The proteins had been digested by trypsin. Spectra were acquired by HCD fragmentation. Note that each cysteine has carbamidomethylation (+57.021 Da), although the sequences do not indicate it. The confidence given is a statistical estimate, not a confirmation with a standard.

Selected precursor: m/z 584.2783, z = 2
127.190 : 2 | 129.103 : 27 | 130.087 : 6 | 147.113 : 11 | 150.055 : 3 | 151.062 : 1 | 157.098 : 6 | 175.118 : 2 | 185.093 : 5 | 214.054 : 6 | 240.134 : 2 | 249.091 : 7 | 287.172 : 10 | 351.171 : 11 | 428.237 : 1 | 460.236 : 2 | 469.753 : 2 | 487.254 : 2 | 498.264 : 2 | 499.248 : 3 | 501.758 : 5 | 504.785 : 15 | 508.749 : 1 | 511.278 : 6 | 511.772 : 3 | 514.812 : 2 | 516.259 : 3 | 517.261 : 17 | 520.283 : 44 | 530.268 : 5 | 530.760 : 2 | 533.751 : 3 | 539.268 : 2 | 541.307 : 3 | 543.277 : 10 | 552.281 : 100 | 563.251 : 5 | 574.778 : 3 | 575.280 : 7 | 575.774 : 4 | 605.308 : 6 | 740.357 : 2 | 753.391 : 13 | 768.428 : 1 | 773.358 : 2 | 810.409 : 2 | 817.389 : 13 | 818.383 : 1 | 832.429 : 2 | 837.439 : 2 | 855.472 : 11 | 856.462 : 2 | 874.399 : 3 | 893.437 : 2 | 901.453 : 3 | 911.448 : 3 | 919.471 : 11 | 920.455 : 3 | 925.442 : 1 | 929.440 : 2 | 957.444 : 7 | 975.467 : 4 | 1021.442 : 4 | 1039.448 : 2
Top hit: TM(+15.99)SLRPDGM(+15.99)K (confidence 99%)
Elemental formula: C46H82N14O17S2; Mass error: -0.3 ppm; Share of listed intensity explained: 61%; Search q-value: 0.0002
Assigned peaks: 129.103 (y1-H2O); 130.087 (y1-NH3); 147.113 (y1); 185.093 (b2-CH4SO); 249.091 (b2); 287.172 (y3-CH4SO); 351.171 (y3); 428.237 (y8-CH4SO(2+)); 460.236 (y8(2+)); 501.758 (y9-CH4SO(2+)); 533.751 (y9(2+)); 541.307 (b5-CH4SO); 552.281 (prec-CH4SO(2+)); 563.251 (y5); 575.280 (prec-H2O(2+)); 575.774 (prec-NH3(2+)); 605.308 (b5); 753.391 (b7-CH4SO); 810.409 (b8-CH4SO); 817.389 (b7); 832.429 (y7); 855.472 (y8-CH4SO); 874.399 (b8); 901.453 (y8-H2O); 919.471 (y8); 957.444 (b9-CH4SO); 1021.442 (b9)